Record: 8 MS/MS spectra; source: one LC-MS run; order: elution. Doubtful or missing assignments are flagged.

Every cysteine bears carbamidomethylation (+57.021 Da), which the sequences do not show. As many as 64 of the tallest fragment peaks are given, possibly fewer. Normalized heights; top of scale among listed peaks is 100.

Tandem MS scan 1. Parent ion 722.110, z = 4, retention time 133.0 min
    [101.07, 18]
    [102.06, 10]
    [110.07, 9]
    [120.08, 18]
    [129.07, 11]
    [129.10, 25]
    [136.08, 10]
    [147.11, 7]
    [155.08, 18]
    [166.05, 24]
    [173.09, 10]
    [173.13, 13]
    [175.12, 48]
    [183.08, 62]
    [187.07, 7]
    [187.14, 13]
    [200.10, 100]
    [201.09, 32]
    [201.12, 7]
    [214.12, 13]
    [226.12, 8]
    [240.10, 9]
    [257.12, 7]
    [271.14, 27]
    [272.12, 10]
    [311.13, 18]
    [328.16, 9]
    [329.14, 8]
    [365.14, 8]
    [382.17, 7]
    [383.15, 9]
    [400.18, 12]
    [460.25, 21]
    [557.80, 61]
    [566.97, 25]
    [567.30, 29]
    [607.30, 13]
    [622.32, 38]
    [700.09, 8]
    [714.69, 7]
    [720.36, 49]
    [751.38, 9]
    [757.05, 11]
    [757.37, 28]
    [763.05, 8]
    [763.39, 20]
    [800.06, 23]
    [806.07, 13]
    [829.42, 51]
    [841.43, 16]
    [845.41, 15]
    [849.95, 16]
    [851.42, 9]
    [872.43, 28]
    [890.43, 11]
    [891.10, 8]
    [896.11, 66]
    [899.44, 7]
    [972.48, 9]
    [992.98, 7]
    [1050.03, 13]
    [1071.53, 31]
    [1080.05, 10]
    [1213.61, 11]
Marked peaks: 200.10 is b2, 896.11 is y24³⁺, 183.08 is b2-NH3, 557.80 is y10²⁺, 829.42 is y22³⁺, 720.36 is y19³⁺, 175.12 is y1, 622.32 is y11²⁺, 201.09 is internal AE, 1071.53 is y19-NH3²⁺, 567.30 is y15³⁺+i, 872.43 is y23³⁺, 271.14 is b3, 566.97 is y15³⁺, 460.25 is y4, 763.39 is y20³⁺+i, 311.13 is internal QAE-H2O, 101.07 is immonium Q, 120.08 is immonium F, 841.43 is y15-NH3²⁺, 849.95 is y15²⁺, 845.41 is y8, 400.18 is b4, 129.07 is internal GA, 1080.05 is y19²⁺, 102.06 is immonium E, 173.09 is internal AE-CO, 383.15 is b4-NH3, 972.48 is y17-NH3²⁺, 328.16 is internal AQQ, 763.05 is y20³⁺, 329.14 is internal QAE, 226.12 is internal QP, 257.12 is internal QQ, 382.17 is b4-H2O, 187.07 is internal DA
Suggested sequence: AQAEAQQPTFDALRDELRGAQEVGER
ID confidence: 90%
Modified residues: none; Protein's organism: Homo sapiens; Neutral mass: 2884.411 Da; Stretches of unproven order: A1-Q2, A5-Q6, P8-D11, A12-D15, L17-R18, G19-E22, V23-E25

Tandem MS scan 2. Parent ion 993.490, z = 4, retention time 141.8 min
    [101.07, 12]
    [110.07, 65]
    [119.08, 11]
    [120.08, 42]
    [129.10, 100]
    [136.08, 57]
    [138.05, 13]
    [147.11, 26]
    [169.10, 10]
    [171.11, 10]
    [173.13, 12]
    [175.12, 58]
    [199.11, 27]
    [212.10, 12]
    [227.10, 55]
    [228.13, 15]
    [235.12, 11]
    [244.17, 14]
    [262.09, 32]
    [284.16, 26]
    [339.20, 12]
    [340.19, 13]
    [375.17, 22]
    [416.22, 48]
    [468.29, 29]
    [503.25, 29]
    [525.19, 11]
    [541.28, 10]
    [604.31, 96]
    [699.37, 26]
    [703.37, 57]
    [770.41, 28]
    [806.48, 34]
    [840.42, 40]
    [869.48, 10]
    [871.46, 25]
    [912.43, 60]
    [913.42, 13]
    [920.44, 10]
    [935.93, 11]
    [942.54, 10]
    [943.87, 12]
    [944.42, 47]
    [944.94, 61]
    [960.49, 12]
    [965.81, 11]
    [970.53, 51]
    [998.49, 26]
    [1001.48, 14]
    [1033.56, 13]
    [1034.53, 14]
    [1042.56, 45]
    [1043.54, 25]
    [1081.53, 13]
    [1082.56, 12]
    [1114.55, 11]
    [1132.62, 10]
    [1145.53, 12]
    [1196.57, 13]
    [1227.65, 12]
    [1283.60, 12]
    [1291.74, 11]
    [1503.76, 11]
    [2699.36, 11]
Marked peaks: 604.31 is y6, 110.07 is immonium H, 175.12 is y1, 703.37 is y7, 227.10 is internal PE, 970.53 is b10, 416.22 is b4, 944.42 is y18²⁺, 1042.56 is b20²⁺, 840.42 is y8, 503.25 is y5, 770.41 is b8, 199.11 is internal PE-CO, 699.37 is b7, 284.16 is internal PSV, 998.49 is y10, 871.46 is b9, 228.13 is internal LN, 1081.53 is y11-CH4SO, 340.19 is internal IPE, 1033.56 is b20-H2O²⁺, 1145.53 is y11, 1082.56 is b21-NH3²⁺, 1227.65 is b13, 1283.60 is y24-H2O²⁺, 171.11 is internal VA, 169.10 is internal AP
Suggested sequence: TSRAPSVATVGSICDLNLKIPEINSSDM(ox)SAHVTSPSGR
ID confidence: 90%
Modified residues: oxidation on M28; Protein's organism: Homo sapiens; Neutral mass: 3969.931 Da; Stretches of unproven order: T1-A4, P5-V7, G11-I13, C14-I20, P21-D27, S29-A30, S34-G37

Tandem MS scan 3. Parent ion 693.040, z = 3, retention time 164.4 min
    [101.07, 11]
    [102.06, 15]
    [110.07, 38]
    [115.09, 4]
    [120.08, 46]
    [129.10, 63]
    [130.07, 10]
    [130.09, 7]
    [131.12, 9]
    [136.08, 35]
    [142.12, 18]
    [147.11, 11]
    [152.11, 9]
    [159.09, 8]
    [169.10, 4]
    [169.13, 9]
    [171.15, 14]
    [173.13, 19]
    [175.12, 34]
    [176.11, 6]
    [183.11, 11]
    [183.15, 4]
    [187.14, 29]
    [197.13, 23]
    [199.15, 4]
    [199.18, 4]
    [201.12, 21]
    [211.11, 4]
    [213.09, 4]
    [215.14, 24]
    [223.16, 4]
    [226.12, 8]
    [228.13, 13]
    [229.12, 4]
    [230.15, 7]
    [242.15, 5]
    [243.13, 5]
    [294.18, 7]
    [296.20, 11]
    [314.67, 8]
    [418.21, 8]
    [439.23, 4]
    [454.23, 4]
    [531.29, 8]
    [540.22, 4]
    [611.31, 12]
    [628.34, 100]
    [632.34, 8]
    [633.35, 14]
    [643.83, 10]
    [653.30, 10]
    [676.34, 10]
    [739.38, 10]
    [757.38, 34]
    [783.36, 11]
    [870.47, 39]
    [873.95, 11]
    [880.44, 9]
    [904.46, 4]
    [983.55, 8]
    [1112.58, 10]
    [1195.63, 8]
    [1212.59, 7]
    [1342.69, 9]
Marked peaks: 628.34 is y5, 120.08 is immonium F, 870.47 is y7, 175.12 is y1, 757.38 is y6, 187.14 is a2, 215.14 is b2, 197.13 is b2-H2O, 201.12 is internal TV, 173.13 is internal TV-CO, 102.06 is immonium E, 228.13 is internal VQ, 611.31 is y5-NH3, 296.20 is b3-H2O, 183.11 is internal TV-H2O, 101.07 is immonium Q, 739.38 is y6-H2O, 1342.69 is y11-CH4SO, 531.29 is y4, 1195.63 is y10-CH4SO, 418.21 is y3, 314.67 is y5²⁺, 983.55 is y8, 230.15 is internal TK, 243.13 is internal EL, 454.23 is internal EPLN
Suggested sequence: LTVQTKFM(ox)ELLEPLNER
ID confidence: 99%
Modified residues: oxidation on M8; Protein's organism: Homo sapiens; Neutral mass: 2076.098 Da; Stretches of unproven order: L1-T2, V3-E9, N15-E16

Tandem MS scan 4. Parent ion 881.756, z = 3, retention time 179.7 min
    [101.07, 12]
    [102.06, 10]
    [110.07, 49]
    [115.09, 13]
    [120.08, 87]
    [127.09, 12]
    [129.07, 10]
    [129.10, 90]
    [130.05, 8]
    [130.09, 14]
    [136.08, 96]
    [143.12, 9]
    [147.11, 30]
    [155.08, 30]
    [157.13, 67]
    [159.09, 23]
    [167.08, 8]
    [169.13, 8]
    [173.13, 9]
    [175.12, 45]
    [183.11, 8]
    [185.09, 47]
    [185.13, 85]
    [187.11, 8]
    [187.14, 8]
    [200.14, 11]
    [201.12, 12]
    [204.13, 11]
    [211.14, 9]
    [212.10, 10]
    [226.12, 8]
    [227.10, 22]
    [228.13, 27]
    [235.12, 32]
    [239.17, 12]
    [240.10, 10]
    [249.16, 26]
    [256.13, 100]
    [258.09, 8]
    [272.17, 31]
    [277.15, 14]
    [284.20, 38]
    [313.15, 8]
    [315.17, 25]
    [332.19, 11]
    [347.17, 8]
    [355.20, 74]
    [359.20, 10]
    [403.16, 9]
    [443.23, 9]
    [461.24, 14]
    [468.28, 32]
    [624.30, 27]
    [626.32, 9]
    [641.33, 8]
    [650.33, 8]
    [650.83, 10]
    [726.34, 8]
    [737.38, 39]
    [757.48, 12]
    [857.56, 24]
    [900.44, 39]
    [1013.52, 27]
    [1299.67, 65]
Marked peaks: 136.08 is immonium Y, 129.10 is y1-H2O, 120.08 is immonium F, 185.13 is b2, 157.13 is a2, 110.07 is immonium H, 900.44 is y7, 737.38 is y6, 284.20 is b3, 147.11 is y1, 624.30 is y5, 1013.52 is y8, 249.16 is internal LY-CO, 315.17 is y3-NH3, 461.24 is y4, 130.09 is y1-NH3, 277.15 is internal LY, 101.07 is immonium Q, 332.19 is y3, 204.13 is y2, 102.06 is immonium E, 443.23 is y4-H2O, 187.11 is y2-NH3
Suggested sequence: ALVLCQM(ox)HDFQDGVLYLYEQGK
ID confidence: 90%
Modified residues: oxidation on M7; Protein's organism: Homo sapiens; Neutral mass: 2642.246 Da; Stretches of unproven order: A1-L2, L4-V14

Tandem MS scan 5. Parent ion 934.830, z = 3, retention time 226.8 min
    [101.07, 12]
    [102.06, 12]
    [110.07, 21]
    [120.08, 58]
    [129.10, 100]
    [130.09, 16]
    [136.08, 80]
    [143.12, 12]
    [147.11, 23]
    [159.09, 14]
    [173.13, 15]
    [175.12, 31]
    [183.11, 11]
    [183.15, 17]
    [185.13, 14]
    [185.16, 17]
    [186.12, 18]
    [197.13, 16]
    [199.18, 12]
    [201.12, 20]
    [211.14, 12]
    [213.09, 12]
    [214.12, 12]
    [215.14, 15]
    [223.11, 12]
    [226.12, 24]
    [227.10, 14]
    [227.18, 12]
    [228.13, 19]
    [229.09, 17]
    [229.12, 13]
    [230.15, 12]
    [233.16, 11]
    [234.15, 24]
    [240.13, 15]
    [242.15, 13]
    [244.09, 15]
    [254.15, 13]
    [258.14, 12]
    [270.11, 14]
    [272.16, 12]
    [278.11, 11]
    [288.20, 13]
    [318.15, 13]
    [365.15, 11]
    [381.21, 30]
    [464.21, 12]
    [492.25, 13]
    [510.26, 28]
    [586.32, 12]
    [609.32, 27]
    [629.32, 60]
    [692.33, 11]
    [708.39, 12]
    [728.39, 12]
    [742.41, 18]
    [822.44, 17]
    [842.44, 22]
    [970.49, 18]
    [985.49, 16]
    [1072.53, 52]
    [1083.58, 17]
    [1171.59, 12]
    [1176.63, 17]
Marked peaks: 129.10 is y1-H2O, 136.08 is immonium Y, 120.08 is immonium F, 1072.53 is y9, 381.21 is y3, 510.26 is y4, 609.32 is y5, 234.15 is y2, 147.11 is y1, 228.13 is internal GLG, 742.41 is b8, 822.44 is y7, 1176.63 is b12, 130.09 is y1-NH3, 985.49 is y8, 244.09 is internal DAG, 254.15 is internal SLA-H2O, 242.15 is internal AGL, 492.25 is y4-H2O, 102.06 is immonium E, 1171.59 is y10, 708.39 is y6, 586.32 is b6, 272.16 is internal SLA, 230.15 is b2, 464.21 is internal NVSY, 365.15 is internal SYN
Suggested sequence: TKDAGLGVYSLALLNNVSYNVVEFSK picked at isotope +1
ID confidence: 85%
Other possibilities: other (15%)
Modified residues: none; Protein's organism: Homo sapiens; Neutral mass: 2801.468 Da (M+1 peak); Stretches of unproven order: T1-K2, D3-L6, G7-V8, Y9-A12, L13-N16

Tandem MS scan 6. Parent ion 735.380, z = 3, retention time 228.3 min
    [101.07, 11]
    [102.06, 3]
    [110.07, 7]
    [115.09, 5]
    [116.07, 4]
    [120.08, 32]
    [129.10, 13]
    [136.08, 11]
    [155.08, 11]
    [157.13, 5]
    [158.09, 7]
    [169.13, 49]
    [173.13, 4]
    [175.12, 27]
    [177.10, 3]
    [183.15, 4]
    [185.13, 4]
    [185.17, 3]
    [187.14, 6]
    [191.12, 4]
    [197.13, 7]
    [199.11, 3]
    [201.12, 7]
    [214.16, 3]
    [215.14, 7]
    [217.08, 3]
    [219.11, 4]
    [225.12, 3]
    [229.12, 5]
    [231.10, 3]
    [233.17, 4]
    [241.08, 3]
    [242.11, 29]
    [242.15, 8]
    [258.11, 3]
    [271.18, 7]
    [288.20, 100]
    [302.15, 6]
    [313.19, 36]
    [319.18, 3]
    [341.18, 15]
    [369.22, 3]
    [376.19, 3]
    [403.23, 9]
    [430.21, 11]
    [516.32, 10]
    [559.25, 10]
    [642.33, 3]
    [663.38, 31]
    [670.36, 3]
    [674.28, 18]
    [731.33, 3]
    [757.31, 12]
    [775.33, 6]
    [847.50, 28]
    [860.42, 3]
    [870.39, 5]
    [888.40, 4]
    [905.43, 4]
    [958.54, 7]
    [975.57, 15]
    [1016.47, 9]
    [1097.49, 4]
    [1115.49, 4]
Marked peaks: 288.20 is y2, 169.13 is internal PV-CO, 313.19 is a4, 120.08 is immonium F, 663.38 is y5, 242.11 is b3, 847.50 is y7, 175.12 is y1, 674.28 is internal PGFQED, 341.18 is b4, 975.57 is y8, 430.21 is internal PGFQ, 101.07 is immonium Q, 155.08 is internal GP, 559.25 is internal PGFQE, 516.32 is y4, 403.23 is y3, 242.15 is internal LQ, 201.12 is internal ID-CO, 958.54 is y8-NH3, 197.13 is internal PV, 271.18 is y2-NH3, 158.09 is y1-NH3, 215.14 is internal TL, 302.15 is internal PGF, 187.14 is internal TL-CO, 157.13 is internal LA-CO, 229.12 is internal ID, 185.13 is internal LA, 191.12 is internal AF-CO, 1097.49 is b11-H2O, 219.11 is internal AF, 258.11 is internal QE, 376.19 is internal FID, 102.06 is immonium E, 214.16 is internal LQ-CO, 642.33 is b7, 217.08 is internal DT
Suggested sequence: SGPVPGFQEDTLQLAFIDLR picked at isotope +1
ID confidence: 45%
Other possibilities: SGPVPGFQ(deam)EDTLQLAFIDLR (35%); SGPVPGFQEDTLQ(deam)LAFIDLR (5%)
Protein's organism: Homo sapiens; Neutral mass: 2203.118 Da (M+1 peak)

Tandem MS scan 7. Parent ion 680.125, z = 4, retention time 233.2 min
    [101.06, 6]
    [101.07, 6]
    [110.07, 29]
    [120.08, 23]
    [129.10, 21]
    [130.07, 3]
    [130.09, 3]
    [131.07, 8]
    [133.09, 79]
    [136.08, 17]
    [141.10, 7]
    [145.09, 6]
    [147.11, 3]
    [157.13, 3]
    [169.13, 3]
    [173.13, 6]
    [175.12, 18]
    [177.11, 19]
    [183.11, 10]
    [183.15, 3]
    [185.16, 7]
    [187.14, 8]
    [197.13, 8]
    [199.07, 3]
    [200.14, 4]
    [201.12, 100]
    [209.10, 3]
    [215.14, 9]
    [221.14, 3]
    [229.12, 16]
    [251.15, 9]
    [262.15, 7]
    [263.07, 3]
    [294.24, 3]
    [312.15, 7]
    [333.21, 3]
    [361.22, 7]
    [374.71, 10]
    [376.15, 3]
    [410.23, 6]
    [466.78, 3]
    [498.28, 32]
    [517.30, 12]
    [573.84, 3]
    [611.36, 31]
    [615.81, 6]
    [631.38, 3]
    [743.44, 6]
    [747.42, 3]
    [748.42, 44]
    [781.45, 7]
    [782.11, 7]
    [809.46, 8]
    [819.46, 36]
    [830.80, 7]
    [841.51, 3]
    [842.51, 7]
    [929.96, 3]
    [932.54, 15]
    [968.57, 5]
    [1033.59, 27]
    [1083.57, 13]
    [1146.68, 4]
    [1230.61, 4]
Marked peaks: 201.12 is a2, 748.42 is y6, 819.46 is y7, 498.28 is y4, 611.36 is y5, 110.07 is immonium H, 1033.59 is y9, 175.12 is y1, 229.12 is b2, 932.54 is y8, 517.30 is y9²⁺, 374.71 is y6²⁺, 251.15 is internal HL, 215.14 is internal LT, 197.13 is internal LT-H2O, 187.14 is internal LT-CO, 361.22 is y3, 312.15 is b3-CH4SO, 781.45 is y21³⁺, 262.15 is y2, 410.23 is y7²⁺, 1146.68 is y10, 466.78 is y8²⁺, 263.07 is internal M(ox)D, 209.10 is internal AH, 841.51 is y15-H2O²⁺, 573.84 is y10²⁺, 376.15 is b3
Suggested sequence: DLM(ox)DSNGIRILVDLLTLAHLHVSR
ID confidence: 98%
Modified residues: oxidation on M3; Protein's organism: Homo sapiens; Neutral mass: 2716.471 Da; Stretches of unproven order: D1-L2, D4-L14

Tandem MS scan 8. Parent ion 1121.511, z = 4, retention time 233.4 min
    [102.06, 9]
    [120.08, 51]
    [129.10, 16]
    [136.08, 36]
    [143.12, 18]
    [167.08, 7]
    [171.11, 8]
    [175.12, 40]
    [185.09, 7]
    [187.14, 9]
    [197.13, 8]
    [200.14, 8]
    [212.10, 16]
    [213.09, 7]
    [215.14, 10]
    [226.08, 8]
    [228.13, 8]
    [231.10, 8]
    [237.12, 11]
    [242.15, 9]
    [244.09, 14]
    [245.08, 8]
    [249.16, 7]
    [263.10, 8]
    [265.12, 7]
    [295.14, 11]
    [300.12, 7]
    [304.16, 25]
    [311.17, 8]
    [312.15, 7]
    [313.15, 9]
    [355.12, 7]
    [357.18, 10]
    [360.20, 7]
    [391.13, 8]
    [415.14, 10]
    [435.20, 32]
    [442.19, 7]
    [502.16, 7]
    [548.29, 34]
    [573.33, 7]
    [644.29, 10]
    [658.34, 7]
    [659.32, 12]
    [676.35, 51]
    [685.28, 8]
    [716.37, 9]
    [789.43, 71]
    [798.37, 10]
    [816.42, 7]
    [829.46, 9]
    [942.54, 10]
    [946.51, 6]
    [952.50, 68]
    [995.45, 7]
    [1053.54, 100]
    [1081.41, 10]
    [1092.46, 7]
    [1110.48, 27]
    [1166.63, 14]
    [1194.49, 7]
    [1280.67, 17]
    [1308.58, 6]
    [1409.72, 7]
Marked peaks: 1053.54 is y8, 789.43 is y6, 952.50 is y7, 676.35 is y5, 120.08 is immonium F, 175.12 is y1, 136.08 is immonium Y, 548.29 is y4, 435.20 is y3, 304.16 is y2, 143.12 is a2, 1280.67 is y10, 212.10 is internal PN, 1166.63 is y9, 244.09 is internal NE, 659.32 is y5-NH3, 295.14 is internal PNT-H2O, 237.12 is internal TY-CO, 215.14 is internal LT, 1081.41 is b9, 644.29 is internal PSDDTK, 357.18 is internal NEI, 415.14 is internal DPSD, 242.15 is internal LQ, 313.15 is internal PNT, 187.14 is internal LT-CO, 102.06 is immonium E, 197.13 is internal LT-H2O, 245.08 is internal DE, 231.10 is internal TE, 685.28 is internal PNTEEN, 263.10 is internal FD, 228.13 is internal NL, 391.13 is internal EM(ox)N, 226.08 is internal NE-H2O, 200.14 is internal NL-CO, 171.11 is b2, 1194.49 is b10, 167.08 is internal PS-H2O, 1409.72 is y11, 185.09 is internal PS, 265.12 is internal TY, 213.09 is internal DP, 442.19 is internal PNTE, 300.12 is internal DPS, 658.34 is y5-H2O
Suggested sequence: GLFDEEM(ox)NEILTDPSDDTKGFFDPNTEENLTYLQLMER
ID confidence: 90%
Modified residues: oxidation on M7; Protein's organism: Homo sapiens; Neutral mass: 4482.015 Da; Stretches of unproven order: G1-L2, F3-E9, L11-E27

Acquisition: Sample from Homo sapiens. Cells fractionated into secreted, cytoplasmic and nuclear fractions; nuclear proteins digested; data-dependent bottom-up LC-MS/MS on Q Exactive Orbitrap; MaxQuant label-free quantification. Conditions of this sample: material: primary fibroblasts; treatment: untreated control; extract: nuclear protein fraction; method: LC-MS/MS Q Exactive, data-dependent, label-free. The peptides come from proteins digested with trypsin. Spectra were acquired by HCD fragmentation.